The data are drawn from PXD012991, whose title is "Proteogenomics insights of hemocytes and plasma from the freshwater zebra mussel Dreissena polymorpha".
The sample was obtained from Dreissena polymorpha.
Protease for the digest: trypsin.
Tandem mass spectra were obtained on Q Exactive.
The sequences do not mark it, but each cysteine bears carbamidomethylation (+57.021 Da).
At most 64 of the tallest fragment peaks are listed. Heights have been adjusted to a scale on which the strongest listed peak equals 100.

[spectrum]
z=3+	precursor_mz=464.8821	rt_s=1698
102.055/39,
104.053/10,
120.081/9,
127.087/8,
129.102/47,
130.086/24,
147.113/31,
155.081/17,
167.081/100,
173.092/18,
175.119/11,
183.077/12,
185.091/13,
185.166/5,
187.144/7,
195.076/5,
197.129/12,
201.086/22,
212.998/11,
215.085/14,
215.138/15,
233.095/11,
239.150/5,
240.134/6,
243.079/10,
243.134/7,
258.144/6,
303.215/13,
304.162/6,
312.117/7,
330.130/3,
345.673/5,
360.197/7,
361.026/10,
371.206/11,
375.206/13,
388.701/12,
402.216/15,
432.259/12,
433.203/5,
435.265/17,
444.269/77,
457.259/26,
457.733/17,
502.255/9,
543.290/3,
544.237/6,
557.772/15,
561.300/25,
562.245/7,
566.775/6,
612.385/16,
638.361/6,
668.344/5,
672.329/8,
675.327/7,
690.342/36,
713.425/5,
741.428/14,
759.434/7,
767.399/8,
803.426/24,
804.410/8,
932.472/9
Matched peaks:
- 129.102: y1-H2O+
- 102.055: a1+
- 690.342: y5+
- 147.113: y1+
- 561.300: y4+
- 803.426: y6+
- 130.086: y1-NH3+
- 457.733: y7-H2O++
- 557.772: y9-H2O++
- 402.216: y6++
- 303.215: y2+
- 432.259: y3+
- 233.095: a2+
- 243.079: b2-H2O+
- 104.053: imm M
- 502.255: y8++
- 932.472: y7+
- 672.329: y5-H2O+
- 312.117: int. EAE-H2O
- 544.237: int. EEER
- 566.775: y9++
- 345.673: y5++
- 330.130: int. EAE
- 543.290: y4-H2O+
Peptide call: EMEAELEEERK
ID confidence: 99%
Elemental formula: C56H93N15O24S | Error: +0.4 ppm | Intensity explained: 40% | Backbone bonds with an ion: 9 of 10 | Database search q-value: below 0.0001 | Source protein: Myosin motor domain-containing protein (DPMN_026642, A0A9D4RDQ0) | Species: Dreissena polymorpha | Observed mass: 1391.624 Da | Order taken from the database: E1-M2